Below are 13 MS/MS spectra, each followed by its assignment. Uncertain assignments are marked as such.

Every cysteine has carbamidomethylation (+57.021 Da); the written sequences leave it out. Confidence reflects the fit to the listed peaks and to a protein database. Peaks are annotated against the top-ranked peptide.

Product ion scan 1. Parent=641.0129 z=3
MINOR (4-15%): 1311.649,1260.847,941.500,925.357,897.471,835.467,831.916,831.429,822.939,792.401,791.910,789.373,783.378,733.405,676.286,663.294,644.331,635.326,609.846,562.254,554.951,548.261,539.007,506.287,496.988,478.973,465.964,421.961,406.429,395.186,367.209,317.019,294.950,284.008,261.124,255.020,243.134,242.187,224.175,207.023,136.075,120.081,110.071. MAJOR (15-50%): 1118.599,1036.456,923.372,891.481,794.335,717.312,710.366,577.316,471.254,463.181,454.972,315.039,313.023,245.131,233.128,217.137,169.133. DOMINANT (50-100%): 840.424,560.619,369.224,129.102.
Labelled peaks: y3 (369.224) | y4 (506.287) | y5 (577.316) | y7 (733.405) | y7^2 (367.209) | y9 (891.481) | y11 (1118.599) | y14^2 (710.366) | y15^2 (791.910) | y16^2 (840.424) | y16^3 (560.619) | b2 (242.187) | y4-NH3^2 (245.131) | y15-NH3^2 (783.378) | y16-H2O^2 (831.429) | y16-NH3^2 (831.916) | b2-H2O (224.175) | int PYSD (463.181) | int PYSDV (562.254) | imm H (110.071) | imm Y (136.075)
Assignment: KIPYSDVNIGTGVAHPPR
P(correct): 0.99
Elemental formula: C86H137N25O25; Theoretical neutral mass: 1920.0217 Da; Mass error: -2.5 ppm; Matched intensity: 41%; Bonds covered: 9 of 17

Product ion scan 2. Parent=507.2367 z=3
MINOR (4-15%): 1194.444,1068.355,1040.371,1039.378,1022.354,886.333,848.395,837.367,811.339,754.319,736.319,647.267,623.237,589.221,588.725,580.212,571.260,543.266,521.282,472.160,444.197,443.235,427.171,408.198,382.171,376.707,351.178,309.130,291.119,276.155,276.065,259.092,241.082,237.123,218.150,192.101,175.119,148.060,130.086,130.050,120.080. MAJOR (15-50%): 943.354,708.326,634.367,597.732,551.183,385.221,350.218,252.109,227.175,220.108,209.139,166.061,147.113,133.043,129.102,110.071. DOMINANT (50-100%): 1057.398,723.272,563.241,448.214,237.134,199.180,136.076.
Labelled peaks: y1 (148.060) | y4 (448.214) | y5 (563.241) | y6 (723.272) | y7 (886.333) | y8 (943.354) | y9 (1057.398) | y10^2 (597.732) | y11^2 (647.267) | b2 (227.175) | b6 (634.367) | y1-H2O (130.050) | y9-H2O (1039.378) | y9-NH3 (1040.371) | y10-H2O^2 (588.725) | y10-NH3^2 (589.221) | a2 (199.180) | int VH-CO (209.139) | int VH (237.134) | int HN (252.109) | int CD (276.065) | int HNG (309.130) | int IVH (350.218) | int VHN (351.178) | int VHNG (408.198) | imm H (110.071) | imm C(cam) (133.043) | imm Y (136.076)
Assignment: LIVHNGYCDGRSE
P(correct): 0.99
Elemental formula: C63H98N20O22S; Theoretical neutral mass: 1518.6885 Da; Mass error: -0.2 ppm; Matched intensity: 69%; Bonds covered: 9 of 12

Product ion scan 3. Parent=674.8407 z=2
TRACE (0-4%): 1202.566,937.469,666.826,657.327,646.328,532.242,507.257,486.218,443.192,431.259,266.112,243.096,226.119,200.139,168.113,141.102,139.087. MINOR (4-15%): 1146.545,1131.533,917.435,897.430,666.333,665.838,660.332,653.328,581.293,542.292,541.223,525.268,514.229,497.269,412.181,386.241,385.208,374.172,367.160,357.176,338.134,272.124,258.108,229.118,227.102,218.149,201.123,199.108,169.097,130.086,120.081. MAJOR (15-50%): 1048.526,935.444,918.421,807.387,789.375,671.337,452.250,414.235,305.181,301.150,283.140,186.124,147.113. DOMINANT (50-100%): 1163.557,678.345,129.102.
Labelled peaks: y1 (147.113) | y2 (218.149) | y3 (305.181) | y4 (452.250) | y5 (581.293) | y6 (678.345) | y7 (807.387) | y8 (935.444) | y9 (1048.526) | y10 (1163.557) | y11^2 (646.328) | b2 (186.124) | b3 (301.150) | b4 (414.235) | b5 (542.292) | b6 (671.337) | b8 (897.430) | b10 (1131.533) | b11 (1202.566) | y1-H2O (129.102) | y1-NH3 (130.086) | y2-H2O (200.139) | y2-NH3 (201.123) | y6-H2O (660.332) | y7-H2O (789.375) | y8-H2O (917.435) | y8-NH3 (918.421) | b2-H2O (168.113) | b2-NH3 (169.097) | b3-H2O (283.140) | b5-NH3 (525.268) | b6-H2O (653.328) | a4 (386.241) | parent-H2O^2 (665.838) | int EP-CO (199.108) | int EP (227.102) | int DL (229.118) | int QE (258.108) | int DLQ (357.176) | int PEF (374.172) | int DLQE (486.218) | int PEFSA (532.242) | imm F (120.081) | parent-H2O^2 iso1 (666.333)
Assignment: GKDLQEPEFSAK
P(correct): 0.99
Elemental formula: C59H93N15O21; Theoretical neutral mass: 1347.6670 Da; Mass error: -0.1 ppm; Matched intensity: 89%; Bonds covered: 11 of 11

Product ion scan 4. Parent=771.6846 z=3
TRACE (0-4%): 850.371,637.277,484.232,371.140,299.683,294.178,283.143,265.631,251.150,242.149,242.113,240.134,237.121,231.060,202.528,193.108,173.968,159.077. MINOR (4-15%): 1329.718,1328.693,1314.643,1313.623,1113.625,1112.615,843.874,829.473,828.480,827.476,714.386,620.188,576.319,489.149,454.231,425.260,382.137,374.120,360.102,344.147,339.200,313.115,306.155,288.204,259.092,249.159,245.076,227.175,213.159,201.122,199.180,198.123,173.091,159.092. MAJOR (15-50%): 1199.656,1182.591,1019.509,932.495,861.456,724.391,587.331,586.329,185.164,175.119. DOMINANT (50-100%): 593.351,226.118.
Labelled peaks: y1 (175.119) | y2 (288.204) | y3 (425.260) | y5 (593.351) | y6 (724.391) | y7 (861.456) | y8 (932.495) | y9 (1019.509) | y10 (1182.591) | y11 (1313.623) | y14^2 (843.874) | b2 (173.091) | y5-NH3 (576.319) | a3 (242.149) | int SA (159.077) | int PQ-CO (198.123) | int PQ (226.118) | int DD (231.060) | int DE (245.076) | int HL (251.150) | int EE (259.092) | int PAH (306.155) | int PQL (339.200) | int LDD (344.147) | int DDE (360.102) | int DEE (374.120) | int PQLD (454.231) | int DDEE (489.149)
Assignment: TAPQLDDEEMYSAHMPAHLR picked at isotope +1
P(correct): 0.90
Elemental formula: C98H150N28O33S2; Theoretical neutral mass: 2311.0362 Da; Matched intensity: 62%; Bonds covered: 12 of 19

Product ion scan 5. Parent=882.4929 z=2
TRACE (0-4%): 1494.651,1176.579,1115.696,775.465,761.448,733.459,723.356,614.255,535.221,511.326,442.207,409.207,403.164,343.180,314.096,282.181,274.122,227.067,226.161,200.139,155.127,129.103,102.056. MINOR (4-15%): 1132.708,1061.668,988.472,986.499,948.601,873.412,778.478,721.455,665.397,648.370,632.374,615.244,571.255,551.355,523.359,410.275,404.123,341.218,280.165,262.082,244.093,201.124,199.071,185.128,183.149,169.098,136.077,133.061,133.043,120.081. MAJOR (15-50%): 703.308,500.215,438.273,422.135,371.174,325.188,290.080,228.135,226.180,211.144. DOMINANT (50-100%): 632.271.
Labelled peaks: y1 (133.061) | y3 (422.135) | y4 (535.221) | y5 (632.271) | y6 (703.308) | y8 (873.412) | y9 (986.499) | b2 (228.135) | b3 (341.218) | b4 (438.273) | b5 (551.355) | b6 (665.397) | b7 (778.478) | b10 (1061.668) | b11 (1132.708) | y2-H2O (244.093) | y3-H2O (404.123) | y5-H2O (614.255) | y5-NH3 (615.244) | b6-NH3 (648.370) | b7-NH3 (761.448) | a2 (200.139) | a4 (410.275) | a5 (523.359) | int AP (169.098) | int LP-CO (183.149) | int LA (185.128) | int LP (211.144) | int LC (274.122) | int LAP (282.181) | int CE (290.080) | int NLP (325.188) | int PLC (371.174) | int LCE (403.164) | int PLCE (500.215) | imm E (102.056) | imm C(cam) (133.043)
Assignment: LNLPINIIGLAPLCEN
P(correct): 0.99
Elemental formula: C79H134N20O23S; Theoretical neutral mass: 1762.9651 Da; Mass error: +3.5 ppm; Matched intensity: 78%; Bonds covered: 12 of 15

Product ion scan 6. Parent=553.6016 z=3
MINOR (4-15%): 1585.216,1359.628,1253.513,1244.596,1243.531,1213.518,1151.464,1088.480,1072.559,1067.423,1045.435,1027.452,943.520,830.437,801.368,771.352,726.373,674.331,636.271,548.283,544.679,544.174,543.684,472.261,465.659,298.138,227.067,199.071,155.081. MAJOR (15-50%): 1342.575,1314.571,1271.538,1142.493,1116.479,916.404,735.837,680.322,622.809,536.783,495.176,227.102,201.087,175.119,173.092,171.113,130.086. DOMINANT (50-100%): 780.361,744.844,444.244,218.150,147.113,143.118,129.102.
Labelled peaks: y1 (147.113) | y2 (218.150) | y4 (444.244) | y6 (674.331) | y7 (830.437) | y8 (943.520) | y8^2 (472.261) | y9 (1072.559) | y9^2 (536.783) | y11 (1244.596) | y11^2 (622.809) | y12 (1359.628) | y12^2 (680.322) | y13^2 (744.844) | y14^2 (780.361) | b2 (171.113) | y1-H2O (129.102) | y1-NH3 (130.086) | y13-H2O^2 (735.837) | y14-H2O^2 (771.352) | a2 (143.118) | int AE-CO (173.092) | int AE (201.087) | int EP (227.102) | int PEA (298.138)
Assignment: VAEDGDELRTEPEAK
P(correct): 0.99
Elemental formula: C68H111N19O29; Theoretical neutral mass: 1657.7795 Da; Mass error: +2.1 ppm; Matched intensity: 68%; Bonds covered: 11 of 14

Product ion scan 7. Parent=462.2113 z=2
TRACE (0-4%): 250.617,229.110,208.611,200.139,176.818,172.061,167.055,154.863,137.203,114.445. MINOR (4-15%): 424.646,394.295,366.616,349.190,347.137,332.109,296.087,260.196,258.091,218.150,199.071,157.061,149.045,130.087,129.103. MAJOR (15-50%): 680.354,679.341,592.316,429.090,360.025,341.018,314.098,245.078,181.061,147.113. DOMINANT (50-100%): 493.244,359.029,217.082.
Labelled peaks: y1 (147.113) | y2 (218.150) | y3 (349.190) | y5 (493.244) | y6 (592.316) | y7 (679.341) | b2 (245.078) | b3 (332.109) | y1-H2O (129.103) | y1-NH3 (130.087) | y2-H2O (200.139) | b3-H2O (314.098) | a2 (217.082) | int GSMA (347.137)
Assignment: DESVGSMAK
P(correct): 0.99
Elemental formula: C36H62N10O16S; Theoretical neutral mass: 922.4066 Da; Mass error: +1.6 ppm; Matched intensity: 47%; Bonds covered: 6 of 8

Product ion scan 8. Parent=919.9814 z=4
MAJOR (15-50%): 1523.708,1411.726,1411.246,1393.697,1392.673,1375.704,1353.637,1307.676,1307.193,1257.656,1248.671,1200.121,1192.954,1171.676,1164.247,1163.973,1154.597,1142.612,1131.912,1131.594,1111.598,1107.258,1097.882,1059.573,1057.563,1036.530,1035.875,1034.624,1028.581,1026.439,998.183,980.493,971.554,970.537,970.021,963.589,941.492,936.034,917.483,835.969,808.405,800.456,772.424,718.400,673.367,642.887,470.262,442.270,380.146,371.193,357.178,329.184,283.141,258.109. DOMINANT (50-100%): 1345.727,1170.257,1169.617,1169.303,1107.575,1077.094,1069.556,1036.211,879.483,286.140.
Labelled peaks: y8 (963.589) | y9 (1034.624) | y10 (1171.676) | y11^2 (642.887) | y14^2 (800.456) | y15^2 (835.969) | y16^2 (879.483) | y17^2 (936.034) | y18^2 (971.554) | y19^2 (1028.581) | y20^2 (1077.094) | y20^3 (718.400) | y21^2 (1142.612) | y22^2 (1200.121) | y23^2 (1257.656) | y24^2 (1307.193) | y25^2 (1375.704) | y25^3 (917.483) | y26^2 (1411.246) | y29^3 (1035.875) | y30^3 (1069.556) | y31^3 (1107.258) | y34^3 (1192.954) | b3 (286.140) | b4 (357.178) | b5 (470.262) | b14 (1392.673) | b15 (1523.708) | b33^3 (1154.597) | a4 (329.184) | a5 (442.270) | int ADA (258.109) | int PNA (283.141) | int ADAL (371.193) | y29^3 iso1 (1036.211)
Assignment: VADALTNAVAHVDDMPNALSALSDLHAHKLRVDPV picked at isotope +1
P(correct): 0.90
Elemental formula: C159H259N47O51S; Theoretical neutral mass: 3674.8839 Da; Matched intensity: 54%; Bonds covered: 23 of 34

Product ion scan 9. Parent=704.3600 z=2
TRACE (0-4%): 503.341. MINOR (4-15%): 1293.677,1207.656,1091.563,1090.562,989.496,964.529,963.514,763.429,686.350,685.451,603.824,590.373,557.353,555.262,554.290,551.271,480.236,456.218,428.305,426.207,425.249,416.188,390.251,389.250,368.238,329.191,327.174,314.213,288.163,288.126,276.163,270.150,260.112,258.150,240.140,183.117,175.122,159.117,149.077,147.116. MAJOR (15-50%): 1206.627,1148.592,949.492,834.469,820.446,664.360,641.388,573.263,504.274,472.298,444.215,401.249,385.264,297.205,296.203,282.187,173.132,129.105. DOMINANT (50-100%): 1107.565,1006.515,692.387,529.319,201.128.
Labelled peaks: y1 (175.122) | y3 (385.264) | y4 (472.298) | y5 (529.319) | y6 (692.387) | y7 (820.446) | y8 (949.492) | y9 (1006.515) | y10 (1107.565) | y10^2 (554.290) | y11 (1206.627) | y11^2 (603.824) | y12 (1293.677) | b2 (201.128) | b4 (401.249) | y3-NH3 (368.238) | y9-NH3 (989.496) | b2-H2O (183.117) | b3-H2O (282.187) | a2 (173.132) | int VTG-H2O (240.140) | int VTG (258.150) | int SVT-H2O (270.150) | int TGE (288.126) | int SVT (288.163) | int TGEQ (416.188)
Assignment: LSVTGEQYGSPIR picked at isotope +1
P(correct): 0.75
Alternatives: LSVTGEQ[Deamidated]YGSPIR - 0.15

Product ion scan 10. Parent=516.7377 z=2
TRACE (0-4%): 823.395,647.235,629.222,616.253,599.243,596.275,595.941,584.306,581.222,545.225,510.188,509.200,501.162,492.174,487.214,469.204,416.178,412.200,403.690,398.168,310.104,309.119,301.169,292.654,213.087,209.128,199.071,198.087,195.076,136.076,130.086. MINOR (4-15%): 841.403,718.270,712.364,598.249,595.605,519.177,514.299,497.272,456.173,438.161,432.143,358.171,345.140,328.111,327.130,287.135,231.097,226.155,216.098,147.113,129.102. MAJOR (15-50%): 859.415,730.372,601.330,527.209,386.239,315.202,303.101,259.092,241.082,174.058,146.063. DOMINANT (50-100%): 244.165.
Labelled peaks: y1 (147.113) | y2 (244.165) | y3 (315.202) | y4 (386.239) | y5 (514.299) | y6 (601.330) | y6^2 (301.169) | y7 (730.372) | y8 (859.415) | b1 (174.058) | b2 (303.101) | b3 (432.143) | b4 (519.177) | b5 (647.235) | b6 (718.270) | y1-H2O (129.102) | y1-NH3 (130.086) | y2-H2O (226.155) | y5-NH3 (497.272) | y6-NH3 (584.306) | y6-NH3^2 (292.654) | y7-H2O (712.364) | y8-H2O (841.403) | b4-H2O (501.162) | b5-H2O (629.222) | a1 (146.063) | int SQ-H2O (198.087) | int SQ (216.098) | int EE-CO (231.097) | int EE-H2O (241.082) | int EE (259.092) | int SQA (287.135) | int ESQ-H2O (327.130) | int ESQ (345.140) | int SQAA (358.171) | int ESQA (416.178)
Assignment: [Acetyl]-MEESQAAPK
P(correct): 0.99
Elemental formula: C42H69N11O17S; Theoretical neutral mass: 1031.4594 Da; Mass error: +1.4 ppm; Matched intensity: 83%; Bonds covered: 8 of 8

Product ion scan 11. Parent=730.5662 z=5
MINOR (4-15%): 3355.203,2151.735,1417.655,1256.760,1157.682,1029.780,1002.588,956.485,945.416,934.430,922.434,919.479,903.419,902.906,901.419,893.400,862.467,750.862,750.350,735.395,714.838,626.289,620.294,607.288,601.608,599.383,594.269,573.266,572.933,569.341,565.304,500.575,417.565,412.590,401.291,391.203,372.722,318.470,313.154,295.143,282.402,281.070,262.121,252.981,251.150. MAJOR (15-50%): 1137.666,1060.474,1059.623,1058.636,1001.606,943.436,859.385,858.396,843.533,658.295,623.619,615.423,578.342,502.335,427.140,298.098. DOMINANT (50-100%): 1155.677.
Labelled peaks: y3 (401.291) | y4 (502.335) | y5 (615.423) | y7 (843.533) | y9 (1001.606) | y10 (1058.636) | y11 (1155.677) | y11^2 (578.342) | b2 (298.098) | b3 (427.140) | b9^2 (594.269) | b10^2 (658.295) | b11^2 (714.838) | b12^2 (750.350) | b12^3 (500.575) | b14^2 (858.396) | b15^3 (601.608) | y11-H2O (1137.666) | y11-H2O^2 (569.341) | b15-NH3^2 (893.400) | b16-H2O^2 (943.436) | b18-H2O^2 (1060.474) | int LH (251.150) | int PGGT (313.154)
Assignment: CHEPCRPLHQLATDSTFSLDQPGGTLDLTLIR
P(correct): 0.90
Elemental formula: C156H250N46O51S2; Theoretical neutral mass: 3647.7825 Da; Mass error: +3.3 ppm; Matched intensity: 63%; Bonds covered: 15 of 31

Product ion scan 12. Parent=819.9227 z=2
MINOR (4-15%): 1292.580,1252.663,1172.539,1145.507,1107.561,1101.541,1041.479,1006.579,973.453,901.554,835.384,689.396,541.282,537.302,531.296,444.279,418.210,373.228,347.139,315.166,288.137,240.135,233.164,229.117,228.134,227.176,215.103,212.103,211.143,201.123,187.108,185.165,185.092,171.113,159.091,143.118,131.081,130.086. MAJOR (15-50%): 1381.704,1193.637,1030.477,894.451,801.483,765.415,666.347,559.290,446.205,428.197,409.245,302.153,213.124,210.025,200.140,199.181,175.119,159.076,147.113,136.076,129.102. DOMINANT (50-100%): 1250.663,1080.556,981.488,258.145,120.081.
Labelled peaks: y1 (147.113) | y3 (409.245) | y4 (537.302) | y5 (666.347) | y6 (765.415) | y7 (894.451) | y8 (981.488) | y9 (1080.556) | y10 (1193.637) | y11 (1250.663) | y12 (1381.704) | b2 (159.076) | b3 (258.145) | b5 (446.205) | b6 (559.290) | y1-H2O (129.102) | y1-NH3 (130.086) | b3-H2O (240.135) | b5-H2O (428.197) | b6-H2O (541.282) | a2 (131.081) | a5 (418.210) | a6 (531.296) | int AV-CO (143.118) | int AV (171.113) | int VS (187.108) | int EV-CO (201.123) | int EV (229.117) | int VMG (288.137) | int AVM (302.153) | imm Y (136.076)
Assignment: SAVMGIVSEVEQYVK
P(correct): 0.99
Elemental formula: C72H119N17O24S; Theoretical neutral mass: 1637.8335 Da; Mass error: -1.6 ppm; Matched intensity: 66%; Bonds covered: 12 of 14

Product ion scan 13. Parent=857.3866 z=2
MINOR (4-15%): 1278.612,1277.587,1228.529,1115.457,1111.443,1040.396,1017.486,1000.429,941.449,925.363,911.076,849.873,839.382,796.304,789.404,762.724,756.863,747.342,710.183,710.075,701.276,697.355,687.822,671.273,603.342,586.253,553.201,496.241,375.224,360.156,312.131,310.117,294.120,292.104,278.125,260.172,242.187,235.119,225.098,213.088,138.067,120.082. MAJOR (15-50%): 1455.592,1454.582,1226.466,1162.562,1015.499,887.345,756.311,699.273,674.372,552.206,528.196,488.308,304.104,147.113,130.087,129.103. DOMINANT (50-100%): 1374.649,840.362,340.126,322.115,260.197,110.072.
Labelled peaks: y1 (147.113) | y2 (260.197) | y3 (375.224) | y4 (488.308) | y5 (603.342) | y6 (674.372) | y7 (789.404) | y9 (1015.499) | y10 (1162.562) | y11 (1277.587) | y12 (1374.649) | y12^2 (687.822) | b3 (340.126) | b5 (552.206) | b6 (699.273) | b8 (925.363) | b9 (1040.396) | b10 (1111.443) | b11 (1226.466) | b13 (1454.582) | y1-H2O (129.103) | y1-NH3 (130.087) | y2-H2O (242.187) | y13-H2O^2 (747.342) | b3-H2O (322.115) | a3 (312.131) | int PD (213.088) | int SH (225.098) | int HP (235.119) | int PDF (360.156) | int PEDAD (528.196) | int PDFPE (586.253) | int PDFPED (701.276) | imm H (110.072) | imm F (120.082) | b13 iso1 (1455.592)
Assignment: DSHPDFPEDADIDLK
P(correct): 0.99
Elemental formula: C74H108N18O29; Theoretical neutral mass: 1712.7530 Da; Mass error: +3.3 ppm; Matched intensity: 74%; Bonds covered: 11 of 14

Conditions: Species of origin: Homo sapiens. The data were collected using HCD fragmentation.